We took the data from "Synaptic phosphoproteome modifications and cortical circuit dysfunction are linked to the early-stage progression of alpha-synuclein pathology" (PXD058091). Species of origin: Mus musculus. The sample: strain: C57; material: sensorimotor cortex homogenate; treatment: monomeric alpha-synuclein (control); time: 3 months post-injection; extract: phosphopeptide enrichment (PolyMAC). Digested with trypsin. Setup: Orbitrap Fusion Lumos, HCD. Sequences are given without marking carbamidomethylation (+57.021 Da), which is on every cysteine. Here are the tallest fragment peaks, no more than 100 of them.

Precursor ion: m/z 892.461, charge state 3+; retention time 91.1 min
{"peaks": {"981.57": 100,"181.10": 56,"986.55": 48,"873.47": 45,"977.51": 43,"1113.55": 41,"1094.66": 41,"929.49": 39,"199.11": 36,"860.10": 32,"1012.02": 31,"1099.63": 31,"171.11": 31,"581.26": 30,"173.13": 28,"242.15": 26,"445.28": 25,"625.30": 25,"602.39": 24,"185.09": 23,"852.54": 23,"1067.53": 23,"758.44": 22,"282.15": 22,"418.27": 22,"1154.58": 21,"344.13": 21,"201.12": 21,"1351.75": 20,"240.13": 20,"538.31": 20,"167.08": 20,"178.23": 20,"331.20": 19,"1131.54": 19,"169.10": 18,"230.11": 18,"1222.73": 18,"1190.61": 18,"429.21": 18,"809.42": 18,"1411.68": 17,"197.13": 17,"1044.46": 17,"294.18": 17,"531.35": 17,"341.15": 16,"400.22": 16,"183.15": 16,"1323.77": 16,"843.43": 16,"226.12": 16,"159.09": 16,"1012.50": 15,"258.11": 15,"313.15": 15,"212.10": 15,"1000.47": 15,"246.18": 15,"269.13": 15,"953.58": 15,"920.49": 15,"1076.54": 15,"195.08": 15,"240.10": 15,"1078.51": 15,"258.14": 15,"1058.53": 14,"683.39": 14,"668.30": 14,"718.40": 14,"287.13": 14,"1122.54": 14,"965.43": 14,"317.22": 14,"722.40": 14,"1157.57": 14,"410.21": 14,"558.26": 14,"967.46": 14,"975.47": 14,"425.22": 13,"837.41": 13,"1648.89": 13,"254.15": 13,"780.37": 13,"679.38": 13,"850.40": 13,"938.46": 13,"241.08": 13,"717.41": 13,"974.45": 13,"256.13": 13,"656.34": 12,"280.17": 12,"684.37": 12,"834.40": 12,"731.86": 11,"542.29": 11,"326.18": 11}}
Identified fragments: a2 173.13; b2 201.12; int. AIG 242.15; y4 418.27; y5 531.35; y6 602.39; y7 717.41; b8 852.54; b16-H3PO4^2 873.47; y9 929.49; a9 953.58; b9 981.57; b10 1094.66; y11-H3PO4 1113.55; y20-NH3^2 1122.54; b11 1222.73; a12 1323.77; b12 1351.75; b15-H3PO4 1648.89
Interpretation: SLTIRPALELQELDS[Phospho]PDDAIGTIK (0.99)
Chemical formula: C113H192N29O43P
Calculated monoisotopic mass: 2674.3466 Da
Share of listed intensity explained: 27%
Cleavages seen: 11 of 23
Source protein: Mitogen-activated protein kinase kinase kinase kinase 2 (Map4k2, Q61161)
Species: Mus musculus
Measured neutral mass: 2674.361 Da
Order not shown by the fragments: S1-L2, T3-L8, L13-S15, P16-D17, G21-K24